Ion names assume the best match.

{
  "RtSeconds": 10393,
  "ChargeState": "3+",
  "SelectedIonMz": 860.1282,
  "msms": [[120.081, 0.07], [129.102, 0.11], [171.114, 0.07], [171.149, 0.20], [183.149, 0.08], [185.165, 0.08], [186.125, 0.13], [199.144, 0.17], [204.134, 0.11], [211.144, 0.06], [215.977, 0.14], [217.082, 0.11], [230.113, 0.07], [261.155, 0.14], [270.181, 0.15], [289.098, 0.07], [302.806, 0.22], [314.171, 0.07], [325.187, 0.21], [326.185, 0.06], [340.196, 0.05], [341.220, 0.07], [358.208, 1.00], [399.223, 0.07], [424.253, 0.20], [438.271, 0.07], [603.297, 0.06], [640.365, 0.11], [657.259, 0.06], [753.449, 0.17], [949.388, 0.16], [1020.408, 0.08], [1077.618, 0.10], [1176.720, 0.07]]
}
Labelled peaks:
204.13 → y2
261.16 → y3
358.21 → y4
603.30 → y6
949.39 → y9
199.14 → b2
270.18 → b3
399.22 → b4
640.37 → b6
753.45 → b7
129.10 → y1-H2O
186.13 → y2-H2O
340.20 → y4-H2O
171.15 → a2
171.11 → int. VA
183.15 → int. LP-CO
211.14 → int. LP
289.10 → int. AGC(cam)
314.17 → int. AEL
325.19 → int. PIN
341.22 → int. GVLA
424.25 → int. PINV
438.27 → int. LPIN
Possible sequences: {"VVAELQLPINVIGVLAGC(cam)ENMPGGK": 0.99}
Calculated mass: 2577.3659 Da | Precursor error: -1.2 ppm | Cleavages seen: 10 of 24 | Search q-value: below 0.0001 | From protein: Probable cytosol aminopeptidase (pepA, B4F2N1) | Location: 305-329 | Protein's organism: Proteus mirabilis | Order not fixed by the main ion series: L5-Q6, P8-A16, G17-E19, N20-M21, G24-K25

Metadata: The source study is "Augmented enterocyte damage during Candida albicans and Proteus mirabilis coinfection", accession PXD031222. Species listed for the study: Candida albicans and Proteus mirabilis HI4320. Sample conditions: strain: HI4320; medium: KBM cell culture medium; treatment: none (unconditioned medium); time: 5 h. The proteins had been digested by trypsin. Instrument | Q Exactive HF.